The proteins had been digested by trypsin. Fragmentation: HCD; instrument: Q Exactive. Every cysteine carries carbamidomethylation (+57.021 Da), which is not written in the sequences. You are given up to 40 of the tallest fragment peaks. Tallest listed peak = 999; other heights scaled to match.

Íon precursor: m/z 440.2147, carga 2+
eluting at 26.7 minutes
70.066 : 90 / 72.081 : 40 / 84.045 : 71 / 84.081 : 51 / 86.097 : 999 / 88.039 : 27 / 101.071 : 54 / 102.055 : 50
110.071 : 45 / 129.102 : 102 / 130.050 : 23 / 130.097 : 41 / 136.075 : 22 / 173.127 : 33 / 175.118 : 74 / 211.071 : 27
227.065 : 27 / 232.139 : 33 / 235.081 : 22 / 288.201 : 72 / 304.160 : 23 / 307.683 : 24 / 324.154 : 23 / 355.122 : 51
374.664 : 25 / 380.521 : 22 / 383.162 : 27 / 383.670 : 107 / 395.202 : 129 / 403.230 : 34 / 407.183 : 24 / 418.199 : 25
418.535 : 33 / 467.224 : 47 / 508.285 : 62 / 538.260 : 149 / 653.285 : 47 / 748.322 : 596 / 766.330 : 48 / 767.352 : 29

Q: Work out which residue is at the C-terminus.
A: R = arginine.

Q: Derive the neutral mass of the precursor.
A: Result 878.415 Da; calc: (m/z − 1.00728) × 2.

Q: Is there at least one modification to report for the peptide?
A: Yes, report oxidation on P2.

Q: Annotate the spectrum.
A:
175.118	y1
304.160	y2
467.224	y3
538.260	y4
653.285	y5
766.330	y6
383.670	y6^2
748.322	y6-H2O
374.664	y6-H2O^2
324.154	b3-H2O
70.066	P immonium
84.045	E-H2O immonium
86.097	L/I immonium
88.039	D immonium
102.055	E immonium
136.075	Y immonium

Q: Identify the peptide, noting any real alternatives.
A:
  LP(+15.99)DAYER (0.90)

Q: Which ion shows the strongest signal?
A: You are looking at L/I immonium at m/z 86.097, which corresponds to the immonium ion of leucine or isoleucine.

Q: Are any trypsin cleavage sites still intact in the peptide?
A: None present.

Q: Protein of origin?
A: Glucose-6-phosphate 1-dehydrogenase (G6PD, P11413), residues 433 to 439.

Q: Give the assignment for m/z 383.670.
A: The identity of the m/z 383.670 peak is y6^2: the last 6 residues (PDAYER), charge 2+.